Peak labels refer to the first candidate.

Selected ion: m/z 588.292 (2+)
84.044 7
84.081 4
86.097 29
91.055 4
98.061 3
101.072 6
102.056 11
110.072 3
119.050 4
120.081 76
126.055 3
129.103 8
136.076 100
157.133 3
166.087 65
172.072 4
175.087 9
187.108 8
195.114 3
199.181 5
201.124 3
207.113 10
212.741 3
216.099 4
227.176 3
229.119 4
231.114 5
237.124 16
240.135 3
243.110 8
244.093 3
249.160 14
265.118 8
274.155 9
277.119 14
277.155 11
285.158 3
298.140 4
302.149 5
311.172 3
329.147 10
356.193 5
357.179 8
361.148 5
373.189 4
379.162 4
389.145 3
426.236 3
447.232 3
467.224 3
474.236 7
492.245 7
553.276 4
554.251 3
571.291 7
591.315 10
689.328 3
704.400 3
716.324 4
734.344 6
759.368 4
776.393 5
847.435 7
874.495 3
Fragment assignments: 84.044 -> imm Q-NH3, 86.097 -> imm L/I, 101.072 -> imm Q, 120.081 -> imm F, 136.076 -> imm Y, 166.087 -> y1, 172.072 -> internal GN, 216.099 -> internal SQ, 243.110 -> internal GNA, 249.160 -> a2, 277.155 -> b2, 285.158 -> internal LGN, 329.147 -> y2, 356.193 -> internal LGNA, 361.148 -> internal YSQ-H2O, 379.162 -> internal YSQ, 474.236 -> b4-H2O, 492.245 -> b4, 759.368 -> b7-NH3, 776.393 -> b7, 847.435 -> b8
What it could be:
- IYSQLGNAYF (confidence 0.99)
Elemental formula: C56H78N12O16
Calculated monoisotopic mass: 1174.5659 Da
Matched intensity: 63%
Backbone bonds with an ion: 5 of 9
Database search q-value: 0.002
Measured neutral mass: 1174.569 Da

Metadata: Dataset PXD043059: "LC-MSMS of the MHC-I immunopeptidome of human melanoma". In terms of species, the sample is from Homo sapiens. Recorded for this sample: extract: MHC class I immunoprecipitated peptides. Protease digestion: not performed. Data were collected on orbitrap.